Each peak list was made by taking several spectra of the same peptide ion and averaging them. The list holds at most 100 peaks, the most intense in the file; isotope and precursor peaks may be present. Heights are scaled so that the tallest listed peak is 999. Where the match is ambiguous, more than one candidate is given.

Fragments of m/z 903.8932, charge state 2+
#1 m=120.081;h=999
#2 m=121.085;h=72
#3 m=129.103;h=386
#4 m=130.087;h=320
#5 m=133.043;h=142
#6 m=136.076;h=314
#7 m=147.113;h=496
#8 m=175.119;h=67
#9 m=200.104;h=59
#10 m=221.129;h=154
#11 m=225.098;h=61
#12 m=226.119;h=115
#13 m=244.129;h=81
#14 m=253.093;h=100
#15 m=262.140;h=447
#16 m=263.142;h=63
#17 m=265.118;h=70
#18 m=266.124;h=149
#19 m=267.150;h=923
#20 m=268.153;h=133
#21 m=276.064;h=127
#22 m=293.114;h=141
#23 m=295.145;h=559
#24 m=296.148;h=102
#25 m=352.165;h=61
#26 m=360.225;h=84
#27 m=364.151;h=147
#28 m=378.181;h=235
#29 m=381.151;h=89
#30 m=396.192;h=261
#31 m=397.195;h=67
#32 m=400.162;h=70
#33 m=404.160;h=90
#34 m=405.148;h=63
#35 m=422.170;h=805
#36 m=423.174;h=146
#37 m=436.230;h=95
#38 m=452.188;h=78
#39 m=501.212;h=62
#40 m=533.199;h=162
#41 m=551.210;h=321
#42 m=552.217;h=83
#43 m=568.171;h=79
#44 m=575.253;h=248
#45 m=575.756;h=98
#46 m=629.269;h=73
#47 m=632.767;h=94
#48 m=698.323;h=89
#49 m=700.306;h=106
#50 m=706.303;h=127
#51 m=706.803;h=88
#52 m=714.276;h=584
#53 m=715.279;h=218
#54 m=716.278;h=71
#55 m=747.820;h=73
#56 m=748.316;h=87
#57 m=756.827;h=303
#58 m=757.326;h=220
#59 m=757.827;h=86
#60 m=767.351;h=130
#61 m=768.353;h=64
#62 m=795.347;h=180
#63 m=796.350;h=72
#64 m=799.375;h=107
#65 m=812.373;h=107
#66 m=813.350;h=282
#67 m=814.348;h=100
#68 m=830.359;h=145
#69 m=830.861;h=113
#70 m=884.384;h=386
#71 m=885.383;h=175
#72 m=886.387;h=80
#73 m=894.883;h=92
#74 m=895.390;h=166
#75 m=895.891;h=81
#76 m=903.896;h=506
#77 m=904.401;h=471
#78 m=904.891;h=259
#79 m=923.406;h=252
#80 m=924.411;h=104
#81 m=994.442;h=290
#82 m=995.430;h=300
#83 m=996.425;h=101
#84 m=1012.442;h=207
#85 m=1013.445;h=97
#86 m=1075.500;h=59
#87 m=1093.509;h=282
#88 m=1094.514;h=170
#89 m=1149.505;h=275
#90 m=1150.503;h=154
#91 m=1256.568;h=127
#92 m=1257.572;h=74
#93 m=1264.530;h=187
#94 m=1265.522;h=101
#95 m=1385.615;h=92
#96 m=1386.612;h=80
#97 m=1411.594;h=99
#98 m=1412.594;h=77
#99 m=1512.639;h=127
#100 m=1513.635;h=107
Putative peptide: FFTFDHQAVYEC(+57.02)DK (confident)
Monoisotopic mass: 1805.7719 Da | Intensity explained: 95% | Backbone bonds with an ion: 13 of 13
What each peak is:
120.081: imm. F
121.085: imm. F isotope
129.103: y1-H2O
130.087: y1-NH3
133.043: imm. C(cam)
136.076: imm. Y
147.113: y1
200.104: int(QA)
225.098: int(DH-CO)
244.129: y2-H2O
253.093: int(DH)
262.140: y2
263.142: int(VY)
265.118: int(YE-CO)
266.124: int(HQ)
267.150: a2
268.153: a2 isotope
276.064: int(C(+57.02)D)
293.114: int(YE)
295.145: b2
296.148: b2 isotope
364.151: int(TFD)
378.181: b3-H2O
381.151: int(DHQ)
396.192: b3
397.195: b3 isotope
400.162: int(FDH)
404.160: y3-H2O
405.148: y3-NH3
422.170: y3
423.174: y3 isotope
436.230: int(HQAV)
452.188: int(DHQA)
501.212: int(TFDH)
533.199: y4-H2O
551.210: y4
552.217: int(VYEC(+57.02))
568.171: int(YEC(+57.02)D)
575.253: y9^2
575.756: y9^2 isotope
632.767: y10^2
706.303: y11^2
706.803: y11^2 isotope
714.276: y5
715.279: y5 isotope
716.278: y5 2nd isotope
747.820: y12-H2O^2
748.316: y12-NH3^2
756.827: y12^2
757.326: y12^2 isotope
757.827: y12^2 2nd isotope
767.351: a6
768.353: a6 isotope
795.347: b6
796.350: b6 isotope
813.350: y6
814.348: y6 isotope
830.359: y13^2
830.861: y13^2 isotope
884.384: y7
885.383: y7 isotope
886.387: y7 2nd isotope
894.883: precursor-H2O^2
895.390: precursor-H2O^2 isotope
895.891: precursor-H2O^2 2nd isotope
903.896: precursor^2
904.401: precursor^2 isotope
904.891: precursor^2 2nd isotope
923.406: b7
924.411: b7 isotope
994.442: b8
995.430: b8 isotope
996.425: b8 2nd isotope
1012.442: y8
1013.445: y8 isotope
1075.500: b9-H2O
1093.509: b9
1094.514: b9 isotope
1149.505: y9
1150.503: y9 isotope
1256.568: b10
1257.572: b10 isotope
1264.530: y10
1265.522: y10 isotope
1385.615: b11
1386.612: b11 isotope
1411.594: y11
1412.594: y11 isotope
1512.639: y12
1513.635: y12 isotope

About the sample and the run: The material is from Escherichia coli. The data were collected using HCD fragmentation.